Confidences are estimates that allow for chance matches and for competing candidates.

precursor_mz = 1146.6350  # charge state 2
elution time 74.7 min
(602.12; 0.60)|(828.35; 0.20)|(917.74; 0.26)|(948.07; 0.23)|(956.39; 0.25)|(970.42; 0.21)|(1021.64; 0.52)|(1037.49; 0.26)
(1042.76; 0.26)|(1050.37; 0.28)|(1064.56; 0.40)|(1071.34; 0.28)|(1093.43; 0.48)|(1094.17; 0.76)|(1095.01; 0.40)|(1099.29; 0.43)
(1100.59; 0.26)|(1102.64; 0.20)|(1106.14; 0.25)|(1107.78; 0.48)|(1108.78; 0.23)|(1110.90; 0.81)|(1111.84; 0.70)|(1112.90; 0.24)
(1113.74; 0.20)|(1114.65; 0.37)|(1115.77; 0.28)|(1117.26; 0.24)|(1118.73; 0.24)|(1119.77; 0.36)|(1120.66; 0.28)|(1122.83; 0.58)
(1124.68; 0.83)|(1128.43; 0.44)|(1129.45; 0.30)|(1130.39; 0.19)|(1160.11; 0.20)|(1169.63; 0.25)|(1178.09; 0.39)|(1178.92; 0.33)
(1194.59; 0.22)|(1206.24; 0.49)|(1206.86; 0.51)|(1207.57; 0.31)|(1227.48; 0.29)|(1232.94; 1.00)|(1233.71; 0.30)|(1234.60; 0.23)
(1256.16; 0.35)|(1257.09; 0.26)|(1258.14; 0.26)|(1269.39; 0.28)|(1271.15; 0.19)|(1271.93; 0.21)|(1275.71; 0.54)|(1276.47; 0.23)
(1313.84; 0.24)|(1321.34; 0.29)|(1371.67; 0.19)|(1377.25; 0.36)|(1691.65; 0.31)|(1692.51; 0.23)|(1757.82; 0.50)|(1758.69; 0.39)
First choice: (cam)-GIAVHPELFSIDNGLLTPTLK
Certainty: 0.35
Observed mass: 2291.255 Da
Peak labels:
(602.12; 0.60) <?>|(828.35; 0.20) <?>|(917.74; 0.26) <?>|(948.07; 0.23) <y17^2+>|(956.39; 0.25) <y9>|(970.42; 0.21) <?>|(1021.64; 0.52) <b9>|(1037.49; 0.26) <?>
(1042.76; 0.26) <?>|(1050.37; 0.28) <?>|(1064.56; 0.40) <?>|(1071.34; 0.28) <?>|(1093.43; 0.48) <?>|(1094.17; 0.76) <?>|(1095.01; 0.40) <?>|(1099.29; 0.43) <?>
(1100.59; 0.26) <?>|(1102.64; 0.20) <?>|(1106.14; 0.25) <?>|(1107.78; 0.48) <?>|(1108.78; 0.23) <?>|(1110.90; 0.81) <?>|(1111.84; 0.70) <?>|(1112.90; 0.24) <?>
(1113.74; 0.20) <?>|(1114.65; 0.37) <?>|(1115.77; 0.28) <?>|(1117.26; 0.24) <?>|(1118.73; 0.24) <?>|(1119.77; 0.36) <?>|(1120.66; 0.28) <?>|(1122.83; 0.58) <?>
(1124.68; 0.83) <?>|(1128.43; 0.44) <?>|(1129.45; 0.30) <?>|(1130.39; 0.19) <?>|(1160.11; 0.20) <?>|(1169.63; 0.25) <?>|(1178.09; 0.39) <?>|(1178.92; 0.33) <?>
(1194.59; 0.22) <?>|(1206.24; 0.49) <?>|(1206.86; 0.51) <?>|(1207.57; 0.31) <?>|(1227.48; 0.29) <?>|(1232.94; 1.00) <?>|(1233.71; 0.30) <?>|(1234.60; 0.23) <?>
(1256.16; 0.35) <?>|(1257.09; 0.26) <?>|(1258.14; 0.26) <?>|(1269.39; 0.28) <?>|(1271.15; 0.19) <?>|(1271.93; 0.21) <y12>|(1275.71; 0.54) <?>|(1276.47; 0.23) <?>
(1313.84; 0.24) <?>|(1321.34; 0.29) <?>|(1371.67; 0.19) <?>|(1377.25; 0.36) <?>|(1691.65; 0.31) <?>|(1692.51; 0.23) <?>|(1757.82; 0.50) <y16>|(1758.69; 0.39) <y16 isotope>

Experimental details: The sample: material: liver. Enzyme: trypsin. MS2 fragmentation method: CID. Low-resolution MS/MS; allow 0.5 m/z on fragment masses.